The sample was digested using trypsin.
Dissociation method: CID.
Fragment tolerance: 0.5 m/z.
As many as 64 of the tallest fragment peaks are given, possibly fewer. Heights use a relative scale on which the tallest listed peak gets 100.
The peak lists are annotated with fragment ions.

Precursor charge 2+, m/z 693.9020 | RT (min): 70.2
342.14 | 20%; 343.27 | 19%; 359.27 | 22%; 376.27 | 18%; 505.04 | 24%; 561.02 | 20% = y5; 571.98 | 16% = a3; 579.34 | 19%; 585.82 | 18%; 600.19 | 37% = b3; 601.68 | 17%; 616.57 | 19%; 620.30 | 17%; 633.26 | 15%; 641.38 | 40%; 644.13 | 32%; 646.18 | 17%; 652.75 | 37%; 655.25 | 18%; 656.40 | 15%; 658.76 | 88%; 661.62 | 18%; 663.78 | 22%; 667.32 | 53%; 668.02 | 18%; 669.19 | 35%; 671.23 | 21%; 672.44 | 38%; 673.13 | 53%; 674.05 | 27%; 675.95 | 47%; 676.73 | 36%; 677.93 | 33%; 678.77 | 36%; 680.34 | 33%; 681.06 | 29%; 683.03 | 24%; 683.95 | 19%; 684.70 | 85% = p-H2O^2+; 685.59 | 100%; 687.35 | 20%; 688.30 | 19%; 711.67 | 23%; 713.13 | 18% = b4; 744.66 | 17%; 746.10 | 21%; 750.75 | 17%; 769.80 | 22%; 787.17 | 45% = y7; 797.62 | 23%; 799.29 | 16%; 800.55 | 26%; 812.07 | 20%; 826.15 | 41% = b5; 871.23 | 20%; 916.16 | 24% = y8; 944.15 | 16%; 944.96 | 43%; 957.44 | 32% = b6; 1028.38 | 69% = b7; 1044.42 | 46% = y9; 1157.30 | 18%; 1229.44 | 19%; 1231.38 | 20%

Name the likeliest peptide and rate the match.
{"[+229.1629]-LQELIMAPSR": "confident"}